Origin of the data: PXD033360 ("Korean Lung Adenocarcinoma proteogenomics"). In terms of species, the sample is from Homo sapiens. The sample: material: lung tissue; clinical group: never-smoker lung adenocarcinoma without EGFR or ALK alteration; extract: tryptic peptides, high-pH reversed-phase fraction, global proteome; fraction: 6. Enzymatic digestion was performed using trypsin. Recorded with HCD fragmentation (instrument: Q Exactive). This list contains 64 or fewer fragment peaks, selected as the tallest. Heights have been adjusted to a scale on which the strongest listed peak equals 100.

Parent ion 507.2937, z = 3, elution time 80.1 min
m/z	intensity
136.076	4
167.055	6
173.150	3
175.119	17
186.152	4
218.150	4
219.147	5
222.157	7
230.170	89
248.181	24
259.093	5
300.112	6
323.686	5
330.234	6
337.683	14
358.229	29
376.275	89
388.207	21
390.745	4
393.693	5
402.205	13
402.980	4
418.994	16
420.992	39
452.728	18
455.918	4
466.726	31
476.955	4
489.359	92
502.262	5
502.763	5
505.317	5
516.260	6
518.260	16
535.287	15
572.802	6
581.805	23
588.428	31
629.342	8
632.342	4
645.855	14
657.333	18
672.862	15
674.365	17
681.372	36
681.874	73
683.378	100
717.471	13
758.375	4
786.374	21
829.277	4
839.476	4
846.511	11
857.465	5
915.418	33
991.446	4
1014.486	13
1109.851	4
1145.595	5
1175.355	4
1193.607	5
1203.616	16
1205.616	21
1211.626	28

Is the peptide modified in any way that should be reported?
Yes, it carries a TMT 6/10/11-plex tag on the N-terminus, carbamidomethylation on C2 and a TMT 6/10/11-plex tag on K8.

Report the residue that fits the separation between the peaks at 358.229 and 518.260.
The interval measures 160.031 and matches cysteine (C) with carbamidomethylation, residue mass 160.031.

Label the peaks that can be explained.
intact tag 230.17
a1 330.23
b3++ 337.68
b1 358.23
y1 376.28
b4-NH3++ 393.69
b4++ 402.21
b5++ 466.73
y2 489.36
b6++ 516.26
b2 518.26
b7++ 572.80
y3 588.43
b3-NH3 657.33
b3 674.37
y4 717.47
b4-NH3 786.37
y5 846.51
b5-NH3 915.42
b6-NH3 1014.49

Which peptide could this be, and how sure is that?
[TMT6plex]-QC[Carbamidomethyl]REEVLK[TMT6plex] (confident)

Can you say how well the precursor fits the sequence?
The calculated value is m/z 507.2937, and the resulting error is -0.1 ppm.

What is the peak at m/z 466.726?
The annotation at m/z 466.726 is b5++, which stands for the first 5 residues (QCREE), charge 2+.

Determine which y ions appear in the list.
y1, y2, y3, y4 and y5.

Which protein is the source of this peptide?
Protein argonaute-1 (AGO1, Q9UL18), residues 459 to 466.